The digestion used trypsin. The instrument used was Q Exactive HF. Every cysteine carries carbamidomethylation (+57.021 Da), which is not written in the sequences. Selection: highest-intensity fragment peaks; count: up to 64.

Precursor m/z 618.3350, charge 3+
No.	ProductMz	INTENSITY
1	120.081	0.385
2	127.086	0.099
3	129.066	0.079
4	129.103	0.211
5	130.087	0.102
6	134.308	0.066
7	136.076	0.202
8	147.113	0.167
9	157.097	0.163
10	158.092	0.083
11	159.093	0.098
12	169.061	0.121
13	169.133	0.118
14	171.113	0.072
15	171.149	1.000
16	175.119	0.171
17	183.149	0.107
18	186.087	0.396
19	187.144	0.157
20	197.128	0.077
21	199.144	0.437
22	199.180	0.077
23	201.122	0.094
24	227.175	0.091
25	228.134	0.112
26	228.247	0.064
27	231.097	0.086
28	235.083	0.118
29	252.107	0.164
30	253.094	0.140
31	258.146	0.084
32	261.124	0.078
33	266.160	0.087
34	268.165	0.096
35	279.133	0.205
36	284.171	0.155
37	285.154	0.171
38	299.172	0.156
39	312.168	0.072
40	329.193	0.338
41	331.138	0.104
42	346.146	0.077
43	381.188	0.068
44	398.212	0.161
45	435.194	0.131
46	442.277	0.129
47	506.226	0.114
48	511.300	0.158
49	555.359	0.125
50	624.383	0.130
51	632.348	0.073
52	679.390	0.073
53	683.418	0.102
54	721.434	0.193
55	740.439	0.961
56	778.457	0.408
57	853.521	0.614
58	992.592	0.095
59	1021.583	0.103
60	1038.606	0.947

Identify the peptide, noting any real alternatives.
VGNGFTEGVTIGPLINHK
Reliability: almost certain

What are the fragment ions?
147.113 [y1], 284.171 [y2], 398.212 [y3], 511.300 [y4], 624.383 [y5], 721.434 [y6], 778.457 [y7], 992.592 [y9], 157.097 [b2], 130.087 [y1-17], 266.160 [y2-18], 381.188 [y3-17], 129.103 [a2], 258.146 [internal GVT], 268.165 [internal IGP], 120.081 [Imm-F]
Apparently also in the isolation window: VVGQLGQILGPR (2+, m/z 618.87): 175.119 [y1], 199.144 [b2], 329.193 [y3], 442.277 [y4], 555.359 [y5], 683.418 [y6], 740.439 [y7], 853.521 [y8], 1038.606 [y10]